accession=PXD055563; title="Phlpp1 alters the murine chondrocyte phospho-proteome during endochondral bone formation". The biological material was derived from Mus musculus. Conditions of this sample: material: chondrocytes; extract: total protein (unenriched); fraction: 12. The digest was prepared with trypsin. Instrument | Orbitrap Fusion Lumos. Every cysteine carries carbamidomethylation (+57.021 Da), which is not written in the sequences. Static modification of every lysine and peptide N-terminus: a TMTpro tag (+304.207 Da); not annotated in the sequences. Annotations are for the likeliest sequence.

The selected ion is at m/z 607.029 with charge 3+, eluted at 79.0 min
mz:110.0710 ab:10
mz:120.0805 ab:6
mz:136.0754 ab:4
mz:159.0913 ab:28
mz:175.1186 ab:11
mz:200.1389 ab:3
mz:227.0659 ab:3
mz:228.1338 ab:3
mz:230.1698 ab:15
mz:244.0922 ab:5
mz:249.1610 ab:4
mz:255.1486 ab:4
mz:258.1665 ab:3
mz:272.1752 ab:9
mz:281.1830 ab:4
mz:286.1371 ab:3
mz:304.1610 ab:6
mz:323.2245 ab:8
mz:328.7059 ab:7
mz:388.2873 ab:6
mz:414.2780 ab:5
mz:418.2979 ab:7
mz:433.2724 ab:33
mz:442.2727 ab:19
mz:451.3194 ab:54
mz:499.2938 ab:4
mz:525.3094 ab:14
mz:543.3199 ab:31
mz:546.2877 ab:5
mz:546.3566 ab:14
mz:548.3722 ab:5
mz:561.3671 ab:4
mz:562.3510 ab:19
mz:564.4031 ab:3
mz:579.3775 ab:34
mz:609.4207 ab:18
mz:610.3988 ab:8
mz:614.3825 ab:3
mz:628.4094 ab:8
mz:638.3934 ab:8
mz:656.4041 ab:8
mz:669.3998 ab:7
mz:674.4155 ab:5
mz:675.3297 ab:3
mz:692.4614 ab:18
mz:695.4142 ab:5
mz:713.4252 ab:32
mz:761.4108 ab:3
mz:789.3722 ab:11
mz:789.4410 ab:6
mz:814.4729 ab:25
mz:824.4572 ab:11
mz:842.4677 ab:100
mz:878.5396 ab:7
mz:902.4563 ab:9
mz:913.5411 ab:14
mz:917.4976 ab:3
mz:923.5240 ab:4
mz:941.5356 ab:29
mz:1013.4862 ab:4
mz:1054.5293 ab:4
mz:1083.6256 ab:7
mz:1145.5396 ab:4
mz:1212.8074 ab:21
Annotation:
mz,ion
451.32,y1 +K
579.38,y2 +Q
692.46,y3 +I
878.54,y4 +W
442.27,b1 +H
543.32,b2 +T
656.40,b3 +L
328.71,b3++
713.43,b4 +G
842.47,b5 +E
941.54,b6 +V
561.37,y2-H2O
562.35,y2-NH3
525.31,b2-H2O
638.39,b3-H2O
695.41,b4-H2O
824.46,b5-H2O
923.52,b6-H2O
414.28,a1
628.41,a3
814.47,a5
913.54,a6
286.14,internal GEV
110.07,immonium H
159.09,immonium W
Interpretation: HTLGEVWIQK - 99%
Calculated mass: 1818.0649 Da
Explained intensity: 64%
Bond coverage: 9 of 9
From protein: 60S ribosomal export protein NMD3 (Nmd3, Q99L48)
Position in protein: 340-349
Protein's organism: Mus musculus
Order not fixed by the main ion series: none